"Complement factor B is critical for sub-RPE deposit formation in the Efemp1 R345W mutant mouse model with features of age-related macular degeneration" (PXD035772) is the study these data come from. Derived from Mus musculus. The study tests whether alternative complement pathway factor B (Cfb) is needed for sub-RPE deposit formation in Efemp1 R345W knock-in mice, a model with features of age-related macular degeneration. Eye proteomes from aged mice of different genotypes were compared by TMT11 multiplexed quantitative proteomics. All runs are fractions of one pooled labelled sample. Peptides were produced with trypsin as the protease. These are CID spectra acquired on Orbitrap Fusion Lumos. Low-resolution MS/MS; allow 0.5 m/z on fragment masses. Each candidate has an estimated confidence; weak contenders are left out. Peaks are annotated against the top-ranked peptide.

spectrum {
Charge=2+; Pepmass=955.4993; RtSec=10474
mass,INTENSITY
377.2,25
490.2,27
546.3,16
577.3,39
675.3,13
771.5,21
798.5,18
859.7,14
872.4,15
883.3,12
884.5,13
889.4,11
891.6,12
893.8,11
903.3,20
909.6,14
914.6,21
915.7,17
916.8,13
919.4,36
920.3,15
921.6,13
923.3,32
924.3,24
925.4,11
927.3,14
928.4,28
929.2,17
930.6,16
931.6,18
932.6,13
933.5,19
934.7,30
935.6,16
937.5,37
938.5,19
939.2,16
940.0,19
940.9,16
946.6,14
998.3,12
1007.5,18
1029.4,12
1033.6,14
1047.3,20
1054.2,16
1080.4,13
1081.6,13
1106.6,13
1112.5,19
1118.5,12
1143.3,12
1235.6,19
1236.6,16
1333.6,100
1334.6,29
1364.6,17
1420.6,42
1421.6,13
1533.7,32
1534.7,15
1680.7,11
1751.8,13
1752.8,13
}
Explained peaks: 377.2 [b1], 490.2 [b2], 546.3 [y6], 577.3 [b3], 675.3 [y7], 903.3 [y9], 946.6 [precursor-H2O²⁺], 1007.5 [b7], 1106.6 [b8], 1235.6 [b9], 1236.6 [y12], 1333.6 [y13], 1334.6 [y13 iso1], 1364.6 [b10], 1420.6 [y14], 1421.6 [y14 iso1], 1533.7 [y15], 1534.7 [y15 iso1]
Peptide candidates:
* (+229.16)-FLSPGFEVEEAGVSGR [0.99]
Modified residues: a TMT 6/10/11-plex tag on the N-terminus
Molecular formula: C83[13C]4H133N20[15N]O27
Error: +2.9 ppm
Cleavages seen: 8 of 15
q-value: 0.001
Source protein: ADAM metallopeptidase with thrombospondin type 1 motif 17 (Adamts17, E9Q4D1)
Residues: 101-116
Observed mass: 1908.984 Da
Order not shown by the fragments: G5-E7, A11-R16